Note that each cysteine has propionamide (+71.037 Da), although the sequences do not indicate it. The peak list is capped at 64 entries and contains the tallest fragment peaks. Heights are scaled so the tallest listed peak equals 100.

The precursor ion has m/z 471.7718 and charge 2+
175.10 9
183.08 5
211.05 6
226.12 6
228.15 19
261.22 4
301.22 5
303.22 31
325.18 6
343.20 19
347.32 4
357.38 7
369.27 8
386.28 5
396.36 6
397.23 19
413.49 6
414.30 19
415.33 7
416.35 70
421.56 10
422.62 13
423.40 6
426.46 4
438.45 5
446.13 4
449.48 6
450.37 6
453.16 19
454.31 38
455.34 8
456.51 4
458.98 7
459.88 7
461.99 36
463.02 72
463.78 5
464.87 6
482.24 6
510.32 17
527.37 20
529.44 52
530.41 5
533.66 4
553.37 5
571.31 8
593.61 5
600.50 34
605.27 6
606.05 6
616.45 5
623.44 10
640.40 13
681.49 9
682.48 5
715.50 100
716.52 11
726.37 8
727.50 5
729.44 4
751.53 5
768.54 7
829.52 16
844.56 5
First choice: LNDALIQR [near certain, 99%]
Intensity explained: 63%
Bonds covered: 7 of 7
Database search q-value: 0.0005
Fragment ions:
175.10	y1
303.22	y2
416.35	y3
529.44	y4
600.50	y5
715.50	y6
829.52	y7
228.15	b2
343.20	b3
414.30	b4
527.37	b5
640.40	b6
768.54	b7
325.18	b3-H2O
397.23	b4-NH3
510.32	b5-NH3
623.44	b6-NH3
751.53	b7-NH3
386.28	a4
463.02	prec-H2O++
530.41	y4 13C
716.52	y6 13C

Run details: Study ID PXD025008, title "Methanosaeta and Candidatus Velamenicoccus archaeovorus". Sample conditions: run type: fraction series; organism: Methanosaeta and Candidatus Velamenicoccus archaeovorus (enrichment culture); material: cells; medium: methanogenic medium with limonene as carbon source; extract: 10 000 S pellet (10kS cells); fraction: gel slice 10. Proteolytic enzyme: trypsin. Instrument and fragmentation method: LTQ Orbitrap Velos, CID. Expect fragment mass errors of up to 0.5 m/z.